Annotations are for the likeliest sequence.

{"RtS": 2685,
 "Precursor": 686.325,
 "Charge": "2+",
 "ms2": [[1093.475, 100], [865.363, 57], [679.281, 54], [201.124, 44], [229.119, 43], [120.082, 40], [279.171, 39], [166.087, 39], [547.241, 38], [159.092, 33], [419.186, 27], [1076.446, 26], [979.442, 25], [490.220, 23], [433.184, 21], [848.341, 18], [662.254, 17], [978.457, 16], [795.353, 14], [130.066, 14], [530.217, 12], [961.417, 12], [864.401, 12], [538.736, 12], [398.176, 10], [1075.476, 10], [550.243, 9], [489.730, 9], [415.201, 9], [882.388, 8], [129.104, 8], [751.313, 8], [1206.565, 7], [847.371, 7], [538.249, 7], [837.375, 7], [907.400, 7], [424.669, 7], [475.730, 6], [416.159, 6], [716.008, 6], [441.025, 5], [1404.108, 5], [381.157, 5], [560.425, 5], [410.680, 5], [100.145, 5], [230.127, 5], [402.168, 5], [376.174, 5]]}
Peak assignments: y1 = 166.09 | y2 = 279.17 | b5 = 550.24 | b6 = 679.28 | b7 = 865.36 | b7²⁺ = 433.18 | b8 = 978.46 | b8²⁺ = 489.73 | b9 = 1093.48 | b9²⁺ = 547.24 | b10 = 1206.57 | b6-NH3 = 662.25 | b7-NH3 = 848.34 | b7-NH3²⁺ = 424.67 | b8-NH3 = 961.42 | b9-H2O = 1075.48 | b9-NH3 = 1076.45 | b9-NH3²⁺ = 538.74 | int. LD-CO = 201.12 | int. LD = 229.12 | int. WLD = 415.20 | imm(F) = 120.08 | imm(W) = 159.09
Sequence: NPSHNEWLDLF - 0.99
Calculated mass: 1370.6255 Da
Intensity explained: 72%
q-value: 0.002
Measured neutral mass: 1370.635 Da
Stretches of unproven order: N1-N5

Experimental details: Sample species: Desulfofundulus sp. TPOSR. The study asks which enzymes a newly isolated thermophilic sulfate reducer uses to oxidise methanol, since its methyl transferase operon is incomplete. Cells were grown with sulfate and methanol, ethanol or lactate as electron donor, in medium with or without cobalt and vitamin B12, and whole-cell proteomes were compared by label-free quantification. enzyme=trypsin. Acquisition: HCD on Orbitrap Exploris 480.